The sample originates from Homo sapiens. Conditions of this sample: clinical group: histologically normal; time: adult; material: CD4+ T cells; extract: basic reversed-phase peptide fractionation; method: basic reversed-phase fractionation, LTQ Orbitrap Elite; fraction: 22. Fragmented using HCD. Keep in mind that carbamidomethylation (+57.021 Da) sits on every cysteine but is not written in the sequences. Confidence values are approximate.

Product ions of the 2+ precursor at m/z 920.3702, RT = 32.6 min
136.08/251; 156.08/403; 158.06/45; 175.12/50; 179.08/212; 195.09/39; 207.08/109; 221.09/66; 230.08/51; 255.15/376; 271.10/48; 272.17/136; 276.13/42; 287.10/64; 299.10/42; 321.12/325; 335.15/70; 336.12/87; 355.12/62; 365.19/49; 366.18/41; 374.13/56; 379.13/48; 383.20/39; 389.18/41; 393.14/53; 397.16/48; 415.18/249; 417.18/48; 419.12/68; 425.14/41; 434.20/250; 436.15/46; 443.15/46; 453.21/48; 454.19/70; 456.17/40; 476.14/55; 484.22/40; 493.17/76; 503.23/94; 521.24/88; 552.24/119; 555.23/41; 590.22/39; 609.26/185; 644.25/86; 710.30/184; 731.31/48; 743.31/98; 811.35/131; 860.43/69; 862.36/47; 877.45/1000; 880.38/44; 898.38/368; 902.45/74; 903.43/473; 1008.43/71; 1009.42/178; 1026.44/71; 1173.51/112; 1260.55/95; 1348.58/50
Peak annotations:
mz,ion
136.08,immonium Y
156.08,y1
179.08,a1
195.09,int(GH)
207.08,b1
230.08,int(GDG)
255.15,y2
276.13,int(FQ)
287.10,int(GDGG)
355.12,int(GHC)
379.13,b3
397.16,y3-H2O
415.18,y3
436.15,b4
454.19,int(GHCV)
456.17,int(TGHC)
493.17,b5
552.24,y4
609.26,y5
710.30,y6
731.31,y14(2+)
811.35,y7
880.38,y8-H2O
898.38,y8
1008.43,y9-H2O
1009.42,y9-NH3
1026.44,y9
1173.51,y10
1260.55,y11
Sequence: [Carbamyl]-YGDGGSSFQSTTGHCVH - 0.99
Modifications: carbamylation on the N-terminus; Share of listed intensity explained: 49%; Cleavages seen: 15 of 16; Observed mass: 1838.726 Da